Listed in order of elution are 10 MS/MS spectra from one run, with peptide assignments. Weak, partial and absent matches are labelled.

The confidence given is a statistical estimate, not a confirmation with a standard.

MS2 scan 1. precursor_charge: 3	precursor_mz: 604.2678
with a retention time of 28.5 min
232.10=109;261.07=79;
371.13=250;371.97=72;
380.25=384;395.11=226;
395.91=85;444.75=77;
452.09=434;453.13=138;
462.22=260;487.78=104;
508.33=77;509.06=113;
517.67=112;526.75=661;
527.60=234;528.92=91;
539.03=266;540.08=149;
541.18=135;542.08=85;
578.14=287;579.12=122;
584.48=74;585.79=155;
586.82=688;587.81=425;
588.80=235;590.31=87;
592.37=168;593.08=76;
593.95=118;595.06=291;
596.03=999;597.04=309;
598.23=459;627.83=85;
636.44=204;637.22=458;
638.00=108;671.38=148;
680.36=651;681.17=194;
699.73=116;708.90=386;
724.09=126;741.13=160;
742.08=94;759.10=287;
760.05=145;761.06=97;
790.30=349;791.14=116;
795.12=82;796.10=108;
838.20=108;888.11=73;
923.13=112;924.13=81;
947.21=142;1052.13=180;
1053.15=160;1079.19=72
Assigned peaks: 596.03 y6, 526.75 b10++, 680.36 b13++, 598.23 p-H2O+++, 452.09 y4, 708.90 b14++, 380.25 y7++, 790.30 b15++, 597.04 y6 isotope, 578.14 y6-H2O, 759.10 y7, 539.03 y5, 462.22 b9++, 395.11 y3, 636.44 b12++, 1052.13 b10, 741.13 y7-H2O, 760.05 y7 isotope, 453.13 y4 isotope, 724.09 b6, 579.12 y6-H2O isotope, 699.73 b14-H2O++, 509.06 y10++, 517.67 b10-H2O++, 923.13 b9, 232.10 y2, 742.08 y7-H2O isotope, 395.91 y3 isotope, 795.12 b7, 924.13 b9 isotope, 444.75 y8++, 888.11 y8
Match: KSEYESAGAEYGSGYGR 0.99
Modifications: none
Matched intensity: 60%
Backbone bonds with an ion: 9 of 16
Measured neutral mass: 1809.782 Da
Residues whose order the peaks leave open: K1-S6, G8-A9, G16-R17

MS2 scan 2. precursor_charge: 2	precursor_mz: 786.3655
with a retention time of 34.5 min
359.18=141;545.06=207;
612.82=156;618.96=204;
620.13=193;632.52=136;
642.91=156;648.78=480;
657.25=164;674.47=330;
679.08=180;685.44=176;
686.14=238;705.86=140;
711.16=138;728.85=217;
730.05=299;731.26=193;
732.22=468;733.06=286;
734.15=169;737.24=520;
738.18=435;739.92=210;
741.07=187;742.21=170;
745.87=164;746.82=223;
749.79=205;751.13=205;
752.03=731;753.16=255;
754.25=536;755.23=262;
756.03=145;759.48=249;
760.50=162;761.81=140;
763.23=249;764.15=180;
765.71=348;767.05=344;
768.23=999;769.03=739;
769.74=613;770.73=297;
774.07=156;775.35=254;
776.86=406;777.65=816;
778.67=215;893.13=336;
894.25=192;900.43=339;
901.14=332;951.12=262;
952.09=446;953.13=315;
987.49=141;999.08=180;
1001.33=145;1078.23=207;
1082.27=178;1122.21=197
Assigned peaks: 777.65 p-H2O++, 648.78 y12++, 359.18 y3
Match: FQAM(+15.99)GQYGQGELAR 0.60 or something unlisted 0.40
Measured neutral mass: 1570.716 Da

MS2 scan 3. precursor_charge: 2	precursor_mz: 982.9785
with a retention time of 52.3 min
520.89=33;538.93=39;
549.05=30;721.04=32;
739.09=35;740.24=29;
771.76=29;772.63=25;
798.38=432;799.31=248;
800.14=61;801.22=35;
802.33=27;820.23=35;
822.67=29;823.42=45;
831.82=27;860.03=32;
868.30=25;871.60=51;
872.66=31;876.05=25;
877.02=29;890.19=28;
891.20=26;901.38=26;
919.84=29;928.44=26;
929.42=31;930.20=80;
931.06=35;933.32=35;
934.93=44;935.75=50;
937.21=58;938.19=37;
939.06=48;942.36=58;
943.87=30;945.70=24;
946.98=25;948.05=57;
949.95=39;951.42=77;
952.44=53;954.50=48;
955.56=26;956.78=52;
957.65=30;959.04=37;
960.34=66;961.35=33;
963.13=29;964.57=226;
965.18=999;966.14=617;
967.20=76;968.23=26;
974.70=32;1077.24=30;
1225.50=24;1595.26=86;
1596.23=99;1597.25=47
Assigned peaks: 798.38 b8, 799.31 b8 isotope
Match: VNGVPNC(+57.02)GNYDLLTTTAR 0.90
Modifications: carbamidomethylation on C7
Matched intensity: 14%
Backbone bonds with an ion: 1 of 17
Measured neutral mass: 1963.942 Da
Residues whose order the peaks leave open: V1-G8, N9-R18

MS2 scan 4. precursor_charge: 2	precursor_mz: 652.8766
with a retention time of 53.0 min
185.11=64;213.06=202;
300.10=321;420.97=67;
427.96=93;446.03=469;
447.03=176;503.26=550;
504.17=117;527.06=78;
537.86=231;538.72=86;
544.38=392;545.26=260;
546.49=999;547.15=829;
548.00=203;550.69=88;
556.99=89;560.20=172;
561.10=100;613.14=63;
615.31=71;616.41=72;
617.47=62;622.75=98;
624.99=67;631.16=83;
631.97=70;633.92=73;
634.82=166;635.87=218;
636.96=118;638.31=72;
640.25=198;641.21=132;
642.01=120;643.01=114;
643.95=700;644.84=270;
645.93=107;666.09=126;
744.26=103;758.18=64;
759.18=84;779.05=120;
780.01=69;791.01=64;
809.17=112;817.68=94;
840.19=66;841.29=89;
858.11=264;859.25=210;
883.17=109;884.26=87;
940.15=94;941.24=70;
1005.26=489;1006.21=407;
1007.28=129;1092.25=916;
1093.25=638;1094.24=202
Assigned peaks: 546.49 y10++, 547.15 y5, 643.95 p-H2O++, 503.26 y9++, 1005.26 y9, 300.10 b3, 548.00 y5 isotope, 213.06 b2, 809.17 y7, 758.18 b7, 185.11 a2
Match: VISPVYVSLAEK 0.90
Modifications: none
Matched intensity: 35%
Backbone bonds with an ion: 4 of 11
Measured neutral mass: 1303.739 Da
Residues whose order the peaks leave open: V1-I2, P4-V5, Y6-V7, S8-K12

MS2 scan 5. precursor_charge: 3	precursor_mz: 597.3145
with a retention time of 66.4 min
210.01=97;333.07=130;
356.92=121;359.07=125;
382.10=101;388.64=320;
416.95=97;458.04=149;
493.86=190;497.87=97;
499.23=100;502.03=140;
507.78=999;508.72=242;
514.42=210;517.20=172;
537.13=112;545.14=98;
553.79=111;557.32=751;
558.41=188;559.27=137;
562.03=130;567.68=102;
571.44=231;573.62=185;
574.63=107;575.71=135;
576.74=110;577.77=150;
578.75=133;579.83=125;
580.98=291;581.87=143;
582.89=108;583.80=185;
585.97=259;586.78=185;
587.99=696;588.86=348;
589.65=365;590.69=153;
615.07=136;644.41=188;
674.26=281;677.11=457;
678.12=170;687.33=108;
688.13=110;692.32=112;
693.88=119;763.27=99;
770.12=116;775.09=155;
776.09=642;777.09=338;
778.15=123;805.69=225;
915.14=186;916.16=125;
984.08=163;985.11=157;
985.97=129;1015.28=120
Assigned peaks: 507.78 b9++, 557.32 b10++, 776.09 y7, 677.11 y6, 777.09 y7 isotope, 388.64 y7++, 915.14 b8, 678.12 y6 isotope, 458.04 b8++, 562.03 y5, 916.16 b8 isotope, 687.33 b6
Match: TPLVYLNNVVDGC(+57.02)VAR 0.90
Modifications: carbamidomethylation on C13
Matched intensity: 33%
Backbone bonds with an ion: 5 of 15
Measured neutral mass: 1788.922 Da
Residues whose order the peaks leave open: T1-L6, G12-R16

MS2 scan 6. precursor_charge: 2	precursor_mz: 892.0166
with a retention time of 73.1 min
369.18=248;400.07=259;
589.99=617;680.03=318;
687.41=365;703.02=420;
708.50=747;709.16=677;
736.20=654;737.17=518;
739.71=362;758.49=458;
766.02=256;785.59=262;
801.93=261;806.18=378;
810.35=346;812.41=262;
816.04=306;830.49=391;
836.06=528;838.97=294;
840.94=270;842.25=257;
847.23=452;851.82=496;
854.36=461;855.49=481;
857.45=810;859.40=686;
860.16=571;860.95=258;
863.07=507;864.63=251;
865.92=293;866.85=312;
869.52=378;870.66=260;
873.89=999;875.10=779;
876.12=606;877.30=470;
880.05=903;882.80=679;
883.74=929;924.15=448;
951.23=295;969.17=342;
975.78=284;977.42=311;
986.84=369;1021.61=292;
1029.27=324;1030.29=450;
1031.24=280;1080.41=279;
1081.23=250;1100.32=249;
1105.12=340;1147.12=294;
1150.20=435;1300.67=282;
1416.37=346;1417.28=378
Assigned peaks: 859.40 y8, 882.80 p-H2O++, 736.20 y16++ or b9-H2O, 589.99 y5, 924.15 b11, 703.02 y6, 1029.27 y10, 1080.41 b13, 785.59 y17++, 842.25 y8-NH3, 1100.32 y11
Match: IVVVGAGSAGLGVLNMAVR 0.90
Modifications: none
Matched intensity: 18%
Backbone bonds with an ion: 6 of 18
Measured neutral mass: 1782.019 Da
Residues whose order the peaks leave open: I1-V2, V3-S8, G10-L11, G12-V13, N15-R19

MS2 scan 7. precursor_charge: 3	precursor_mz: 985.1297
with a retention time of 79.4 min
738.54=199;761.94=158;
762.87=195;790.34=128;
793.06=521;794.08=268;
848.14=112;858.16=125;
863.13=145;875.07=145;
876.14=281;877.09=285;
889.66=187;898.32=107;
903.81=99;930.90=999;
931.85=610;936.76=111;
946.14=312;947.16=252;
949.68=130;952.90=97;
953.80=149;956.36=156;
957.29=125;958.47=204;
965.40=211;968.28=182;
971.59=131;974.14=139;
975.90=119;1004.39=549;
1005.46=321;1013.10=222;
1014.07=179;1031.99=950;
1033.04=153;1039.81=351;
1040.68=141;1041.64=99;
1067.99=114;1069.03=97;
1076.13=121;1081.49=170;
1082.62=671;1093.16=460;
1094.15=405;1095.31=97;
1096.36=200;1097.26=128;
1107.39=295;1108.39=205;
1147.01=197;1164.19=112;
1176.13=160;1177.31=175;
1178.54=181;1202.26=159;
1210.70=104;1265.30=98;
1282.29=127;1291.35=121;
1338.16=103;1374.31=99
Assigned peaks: 930.90 y17++, 1004.39 y18++, 793.06 y7, 1093.16 b9, 1094.15 b9 isotope, 1039.81 y19++, 946.14 b8, 794.08 y7 isotope, 1013.10 y9, 1096.36 y20++, 1014.07 y9 isotope, 1176.13 y10, 761.94 b6, 875.07 b7, 790.34 y14++, 858.16 b7-NH3, 1210.70 b21++, 1374.31 b12
Match: ENNIQYIAFPAISC(+57.02)GVYGYPYDEAAK 0.90
Modifications: carbamidomethylation on C14
Matched intensity: 37%
Backbone bonds with an ion: 9 of 25
Measured neutral mass: 2952.367 Da
Residues whose order the peaks leave open: E1-Y6, P10-I12, S13-V16, G18-Y19, P20-Y21, D22-K26

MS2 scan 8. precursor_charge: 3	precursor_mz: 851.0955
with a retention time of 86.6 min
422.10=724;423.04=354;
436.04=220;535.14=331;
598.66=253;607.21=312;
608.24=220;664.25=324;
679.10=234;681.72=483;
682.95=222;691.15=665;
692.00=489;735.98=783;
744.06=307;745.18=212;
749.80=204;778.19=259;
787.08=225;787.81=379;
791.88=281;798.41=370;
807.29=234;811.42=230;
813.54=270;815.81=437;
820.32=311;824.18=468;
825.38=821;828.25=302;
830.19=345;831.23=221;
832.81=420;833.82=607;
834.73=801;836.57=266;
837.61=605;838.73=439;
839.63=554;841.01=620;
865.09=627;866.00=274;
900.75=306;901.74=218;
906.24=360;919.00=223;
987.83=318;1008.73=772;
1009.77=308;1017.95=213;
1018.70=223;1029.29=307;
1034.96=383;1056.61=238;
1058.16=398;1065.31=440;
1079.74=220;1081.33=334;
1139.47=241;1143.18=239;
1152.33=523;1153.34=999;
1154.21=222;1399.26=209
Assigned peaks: 735.98 b15++, 422.10 y3, 1152.33 y10, 1081.33 y9, 535.14 y4, 664.25 y5, 607.21 b12++, 1139.47 b22++, 1056.61 b21-H2O++
Match: QMVQEGALTALASVADSSQELFQK 0.90
Modifications: none
Matched intensity: 16%
Backbone bonds with an ion: 7 of 23
Measured neutral mass: 2550.265 Da
Residues whose order the peaks leave open: Q1-A12, S13-V14, D16-Q19, Q23-K24

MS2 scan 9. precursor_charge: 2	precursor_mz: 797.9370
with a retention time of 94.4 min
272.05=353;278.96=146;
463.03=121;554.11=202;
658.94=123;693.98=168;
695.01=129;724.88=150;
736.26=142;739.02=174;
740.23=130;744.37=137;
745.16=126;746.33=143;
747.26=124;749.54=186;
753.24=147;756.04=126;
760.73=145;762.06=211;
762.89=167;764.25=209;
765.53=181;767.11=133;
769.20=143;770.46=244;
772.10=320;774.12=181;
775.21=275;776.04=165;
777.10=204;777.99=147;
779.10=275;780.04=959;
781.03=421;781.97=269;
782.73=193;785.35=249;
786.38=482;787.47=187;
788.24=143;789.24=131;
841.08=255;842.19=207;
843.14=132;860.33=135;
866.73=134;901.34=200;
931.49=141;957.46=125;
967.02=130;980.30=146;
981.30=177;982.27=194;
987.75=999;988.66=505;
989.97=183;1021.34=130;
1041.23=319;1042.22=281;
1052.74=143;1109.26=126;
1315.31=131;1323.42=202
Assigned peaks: 272.05 y2, 1041.23 y8, 841.08 y6, 554.11 b5, 1323.42 b11, 901.34 b8, 693.98 y5, 736.26 b7-H2O
Match: LLDLVSLFC(+57.02)YVPR 0.90
Modifications: carbamidomethylation on C9
Matched intensity: 13%
Backbone bonds with an ion: 4 of 12
Measured neutral mass: 1593.859 Da
Residues whose order the peaks leave open: L1-V5, S6-L7, C9-V11, P12-R13

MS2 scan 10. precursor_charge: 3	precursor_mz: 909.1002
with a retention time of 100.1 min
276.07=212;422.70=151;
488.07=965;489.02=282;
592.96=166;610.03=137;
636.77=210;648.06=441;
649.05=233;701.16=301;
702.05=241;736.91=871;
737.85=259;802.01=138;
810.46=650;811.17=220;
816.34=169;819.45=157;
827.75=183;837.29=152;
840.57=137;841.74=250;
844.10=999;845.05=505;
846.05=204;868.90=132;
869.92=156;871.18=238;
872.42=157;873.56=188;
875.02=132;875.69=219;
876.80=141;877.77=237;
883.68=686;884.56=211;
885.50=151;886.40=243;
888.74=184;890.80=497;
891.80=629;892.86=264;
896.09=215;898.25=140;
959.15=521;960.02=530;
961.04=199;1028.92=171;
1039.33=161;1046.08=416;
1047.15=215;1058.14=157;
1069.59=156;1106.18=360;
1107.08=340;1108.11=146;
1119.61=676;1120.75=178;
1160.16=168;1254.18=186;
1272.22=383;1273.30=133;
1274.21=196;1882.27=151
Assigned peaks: 844.10 y7, 488.07 y4, 736.91 b13++, 883.68 b15++, 1119.61 b19++, 810.46 b14++, 959.15 y8, 845.05 y7 isotope, 648.06 y5, 1046.08 b9, 1272.22 b11, 1106.18 y9, 701.16 b12++, 489.02 y4 isotope, 649.05 y5 isotope, 1047.15 b9 isotope, 276.07 y2, 636.77 b11++, 592.96 b5, 1039.33 b18++, 422.70 y7++, 802.01 b7-NH3, 840.57 y14++, 1273.30 b11 isotope
Match: TTEFNPENILIEAFFDPVC(+57.02)PDTR 0.90
Modifications: carbamidomethylation on C19
Matched intensity: 53%
Backbone bonds with an ion: 11 of 22
Measured neutral mass: 2724.279 Da
Residues whose order the peaks leave open: T1-N5, P6-I9, P17-V18, P20-D21, T22-R23

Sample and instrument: Protease for the digest: trypsin. Fragmentation type: CID. Low-resolution MS/MS; allow 0.5 m/z on fragment masses.